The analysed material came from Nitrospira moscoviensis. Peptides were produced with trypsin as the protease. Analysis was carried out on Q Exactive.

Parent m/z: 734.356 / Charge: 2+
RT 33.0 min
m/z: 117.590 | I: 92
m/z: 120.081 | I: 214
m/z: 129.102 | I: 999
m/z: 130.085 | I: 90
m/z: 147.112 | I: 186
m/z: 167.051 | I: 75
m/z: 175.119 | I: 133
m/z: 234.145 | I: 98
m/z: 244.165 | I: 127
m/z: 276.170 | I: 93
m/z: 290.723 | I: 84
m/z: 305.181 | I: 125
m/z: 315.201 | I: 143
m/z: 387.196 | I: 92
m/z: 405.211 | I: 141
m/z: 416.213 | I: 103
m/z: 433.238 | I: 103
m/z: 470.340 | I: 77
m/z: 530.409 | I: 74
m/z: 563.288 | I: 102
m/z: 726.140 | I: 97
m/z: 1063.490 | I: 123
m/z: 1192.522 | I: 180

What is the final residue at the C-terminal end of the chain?
K, lysine.

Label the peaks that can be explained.
y1	147.112
y2	234.145
y3	305.181
y4	433.238
y10	1063.490
b2	276.170
b3	405.211
y1-H2O	129.102
y1-NH3	130.085
y4-NH3	416.213
b3-H2O	387.196
Imm-F	120.081

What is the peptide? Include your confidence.
FKEAEEAMVQASK (99%)

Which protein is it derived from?
Peptidase C14 caspase domain-containing protein (NITMOv2_3180, A0A0K2GFF4), residues 387 to 399.